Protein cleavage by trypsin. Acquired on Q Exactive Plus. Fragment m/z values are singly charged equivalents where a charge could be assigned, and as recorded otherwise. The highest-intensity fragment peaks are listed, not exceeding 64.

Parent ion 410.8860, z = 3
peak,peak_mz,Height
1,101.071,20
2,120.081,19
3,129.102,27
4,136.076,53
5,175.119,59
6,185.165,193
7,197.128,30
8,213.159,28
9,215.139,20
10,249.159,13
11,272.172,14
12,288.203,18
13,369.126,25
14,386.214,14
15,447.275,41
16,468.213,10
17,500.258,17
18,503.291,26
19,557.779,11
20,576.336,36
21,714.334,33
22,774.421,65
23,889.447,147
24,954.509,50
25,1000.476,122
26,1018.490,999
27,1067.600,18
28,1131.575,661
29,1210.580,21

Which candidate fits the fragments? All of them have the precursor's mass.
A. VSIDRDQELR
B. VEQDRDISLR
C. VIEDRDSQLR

Option C. Totals of matched b and y ions: 3 for A, 3 for B and 8 for C.

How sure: very high
Annotation:
1018.490 → y8
1131.575 → y9
185.165 → a2
889.447 → y7
1000.476 → y8-18
774.421 → y6
175.119 → y1
213.159 → b2
503.291 → y4
101.071 → Imm-Q
288.203 → y2
557.779 → y9-17^2+